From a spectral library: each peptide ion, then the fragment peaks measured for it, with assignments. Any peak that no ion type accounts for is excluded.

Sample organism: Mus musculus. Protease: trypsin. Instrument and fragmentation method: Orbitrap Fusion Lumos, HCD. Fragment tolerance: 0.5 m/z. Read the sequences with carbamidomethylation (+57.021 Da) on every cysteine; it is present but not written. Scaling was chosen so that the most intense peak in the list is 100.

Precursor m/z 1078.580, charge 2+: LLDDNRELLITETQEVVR
175.1 <16%> <y1>,
199.2 <3%> <a2>,
227.1 <4%> <b2>,
257.2 <3%> <y2-17>,
274.2 <3%> <y2>,
373.2 <9%> <y3>,
727.4 <4%> <b6>,
731.3 <8%> <y6>,
732.3 <4%> <y6 M+1>,
828.4 <3%> <a7>,
842.0 <14%> <y14-18^2 or y14-17^2>,
843.4 <4%> <y7-17>,
850.6 <100%> <y14^2>,
856.3 <7%> <b7>,
857.4 <3%> <b7 M+1>,
860.5 <3%> <y7>,
908.1 <54%> <y15^2>,
961.5 <5%> <y8>,
969.4 <4%> <b8>
Assignment confidence: 99%

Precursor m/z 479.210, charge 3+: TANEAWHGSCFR
110.1 <19%> <Imm-H>,
120.1 <12%> <Imm-F>,
145.1 <42%> <a2>,
159.1 <24%> <Imm-W>,
173.1 <100%> <b2>,
175.1 <19%> <y1>,
382.2 <21%> <y6^2>,
473.3 <14%> <precursor-18^3>,
475.3 <18%> <y7^2>,
511.0 <13%> <y8^2>,
575.4 <15%> <y9^2>,
626.2 <42%> <y5>,
627.2 <12%> <y5 M+1>,
631.3 <12%> <b11^2>,
632.3 <56%> <y10^2>,
667.7 <12%> <y11^2>,
673.4 <17%> <b6>,
763.3 <35%> <y6>,
764.3 <14%> <y6 M+1>,
949.4 <17%> <y7>
Assignment confidence: 99%